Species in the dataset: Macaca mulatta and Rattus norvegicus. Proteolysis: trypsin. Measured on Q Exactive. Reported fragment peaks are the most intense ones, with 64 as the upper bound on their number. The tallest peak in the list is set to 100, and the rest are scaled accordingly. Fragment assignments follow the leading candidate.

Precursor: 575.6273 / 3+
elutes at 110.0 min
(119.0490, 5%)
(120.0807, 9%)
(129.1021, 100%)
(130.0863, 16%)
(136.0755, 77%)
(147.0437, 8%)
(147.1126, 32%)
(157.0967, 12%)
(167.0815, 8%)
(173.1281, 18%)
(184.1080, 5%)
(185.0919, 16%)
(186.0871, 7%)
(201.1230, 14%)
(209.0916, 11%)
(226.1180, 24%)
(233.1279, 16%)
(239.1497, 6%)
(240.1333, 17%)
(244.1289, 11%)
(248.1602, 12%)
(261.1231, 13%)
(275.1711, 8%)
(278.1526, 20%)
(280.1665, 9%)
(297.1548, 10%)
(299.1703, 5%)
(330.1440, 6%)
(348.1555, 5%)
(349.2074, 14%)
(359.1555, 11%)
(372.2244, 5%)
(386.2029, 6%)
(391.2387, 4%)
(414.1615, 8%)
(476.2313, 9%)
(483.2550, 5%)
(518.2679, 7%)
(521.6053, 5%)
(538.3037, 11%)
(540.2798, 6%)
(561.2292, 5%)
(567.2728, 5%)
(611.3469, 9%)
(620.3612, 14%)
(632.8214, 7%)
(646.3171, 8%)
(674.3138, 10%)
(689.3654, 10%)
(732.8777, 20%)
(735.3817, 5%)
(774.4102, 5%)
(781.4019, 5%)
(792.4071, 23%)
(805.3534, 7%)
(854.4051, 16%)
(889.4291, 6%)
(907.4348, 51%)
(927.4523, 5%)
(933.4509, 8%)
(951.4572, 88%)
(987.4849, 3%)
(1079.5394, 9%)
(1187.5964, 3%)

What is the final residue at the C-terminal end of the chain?
Lysine, i.e. K.

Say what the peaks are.
y1 +K (147.1126) | y2 +M (278.1526) | y3 +L (391.2387) | y4 +F (538.3037) | y8 (854.4051) | y9 +P (951.4572) | y9^2 (476.2313) | y10 +K (1079.5394) | y10^2 (540.2798) | y12^2 +GQ (632.8214) | y13^2 +L (689.3654) | y14^2 +S (732.8777) | y15^2 +P (781.4019) | b2 +YP (261.1231) | b3 +S (348.1555) | b6 +LGQ (646.3171) | b7 +K (774.4102) | y1-18 (129.1021) | y1-17 (130.0863) | y9-18 (933.4509) | b3-18 (330.1440) | a2 (233.1279) | internal PS-28 (157.0967) | internal PS-18 (167.0815) | internal SL-28 (173.1281) | internal PS (185.0919) | internal GQ (186.0871) | internal SL (201.1230) | internal LGQ (299.1703) | internal SLGQ (386.2029) | internal PGGSD (414.1615) | internal PSLGQ (483.2550) | internal PGGSDF (561.2292) | internal PSLGQK (611.3469) | imm. F (120.0807) | imm. Y (136.0755)

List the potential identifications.
YPSLGQKPGGSDFLMK
Estimated confidence: almost certain

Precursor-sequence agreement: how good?
The calculated m/z comes out at 575.6274, for an error of -0.2 ppm.

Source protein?
Alpha-endosulfine (Ensa, P60841, Rattus norvegicus), residues 41 to 56; number of other genes with the same peptide: 1.

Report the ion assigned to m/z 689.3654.
The peak at m/z 689.3654 belongs to y13^2, i.e. the last 13 residues (LGQKPGGSDFLMK), charge 2+.

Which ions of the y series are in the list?
y1, y2, y3, y4, y8, y9, y10, y12, y13, y14 and y15.